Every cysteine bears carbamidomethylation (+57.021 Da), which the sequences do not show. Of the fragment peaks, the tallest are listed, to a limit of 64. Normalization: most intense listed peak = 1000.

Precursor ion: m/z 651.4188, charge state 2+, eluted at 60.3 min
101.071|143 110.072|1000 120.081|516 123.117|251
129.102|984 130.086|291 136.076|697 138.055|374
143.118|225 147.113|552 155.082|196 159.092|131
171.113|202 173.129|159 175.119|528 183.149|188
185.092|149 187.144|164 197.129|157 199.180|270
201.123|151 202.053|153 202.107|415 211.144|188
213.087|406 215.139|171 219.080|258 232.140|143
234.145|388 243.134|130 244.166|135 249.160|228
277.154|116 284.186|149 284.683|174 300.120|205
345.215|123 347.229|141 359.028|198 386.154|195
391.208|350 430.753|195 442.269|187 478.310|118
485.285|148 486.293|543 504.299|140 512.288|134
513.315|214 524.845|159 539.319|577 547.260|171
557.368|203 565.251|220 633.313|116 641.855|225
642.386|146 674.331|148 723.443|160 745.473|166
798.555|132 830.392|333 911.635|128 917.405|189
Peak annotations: 147.113: y1; 234.145: y2; 347.229: y3; 557.368: y5; 798.555: y7; 911.635: y8; 524.845: y9++; 155.082: b2; 391.208: b4; 504.299: b5; 745.473: b7; 478.310: b9++; 129.102: y1-H2O; 130.086: y1-NH3; 110.072: immonium H
What it could be:
* (+26)-AGVHIKLPLLSK (65%)
Measured neutral mass: 1300.823 Da

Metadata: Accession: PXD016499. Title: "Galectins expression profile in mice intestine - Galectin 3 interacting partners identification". Species: Mus musculus. Sample conditions: strain: C57BL/6; material: jejunum enterocytes. Cleaved with trypsin. Tandem mass spectra were obtained by HCD.